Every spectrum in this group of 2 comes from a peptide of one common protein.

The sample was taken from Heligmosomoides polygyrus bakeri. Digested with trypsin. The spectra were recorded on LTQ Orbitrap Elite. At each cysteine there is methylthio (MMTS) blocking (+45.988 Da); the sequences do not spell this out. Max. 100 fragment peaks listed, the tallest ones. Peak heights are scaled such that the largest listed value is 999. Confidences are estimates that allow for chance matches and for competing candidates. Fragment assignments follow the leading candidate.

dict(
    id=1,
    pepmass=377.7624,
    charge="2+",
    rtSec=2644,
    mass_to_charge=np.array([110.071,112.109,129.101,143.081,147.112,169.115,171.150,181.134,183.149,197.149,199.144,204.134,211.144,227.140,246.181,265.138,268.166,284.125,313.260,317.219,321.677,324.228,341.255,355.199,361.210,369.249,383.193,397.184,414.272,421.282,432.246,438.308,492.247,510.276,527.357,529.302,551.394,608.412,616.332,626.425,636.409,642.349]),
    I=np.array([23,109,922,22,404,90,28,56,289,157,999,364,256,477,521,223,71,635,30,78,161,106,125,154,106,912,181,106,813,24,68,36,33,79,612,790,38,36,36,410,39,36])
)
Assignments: y1-H2O 129.10, y1 147.11, y2 204.13, b2-NH3 211.14, int PLG 268.17, a3 313.26, y3 317.22, b3-NH3 324.23, b3 341.26, precursor-NH3^2 369.25, y4 414.27, b4-NH3 421.28, b4 438.31, y5 527.36, b5 551.39, b6 608.41, y6 626.43
Best candidate: KVLPLGK (confidence 0.99)

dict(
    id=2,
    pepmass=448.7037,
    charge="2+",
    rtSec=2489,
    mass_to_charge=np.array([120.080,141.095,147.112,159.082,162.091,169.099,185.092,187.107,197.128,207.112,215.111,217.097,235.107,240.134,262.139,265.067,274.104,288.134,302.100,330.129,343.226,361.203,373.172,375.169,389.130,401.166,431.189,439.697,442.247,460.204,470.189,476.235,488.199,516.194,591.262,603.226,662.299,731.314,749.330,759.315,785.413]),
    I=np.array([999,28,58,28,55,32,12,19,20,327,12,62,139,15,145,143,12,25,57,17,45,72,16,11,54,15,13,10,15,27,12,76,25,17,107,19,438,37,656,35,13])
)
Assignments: Imm-F 120.08, y1 147.11, a2 207.11, b2-H2O 217.10, b2 235.11, y2 262.14, int SAD 274.10, b3-H2O 288.13, int ADD 302.10, int DDV 330.13, y3 361.20, y7^2 375.17, int SADD 389.13, int ADDV 401.17, precursor-H2O^2 439.70, y4 476.24, y5 591.26, y6 662.30, y7-H2O 731.31, y7 749.33
Best candidate: FSADDVDK (confidence 0.99)

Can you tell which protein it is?
GLOBIN domain-containing protein (HPBE_LOCUS14590, A0A183G0G6).

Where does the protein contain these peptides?
KVLPLGK (33-39), FSADDVDK (71-78).

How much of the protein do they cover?
Of 176 residues, they cover 15 (9%).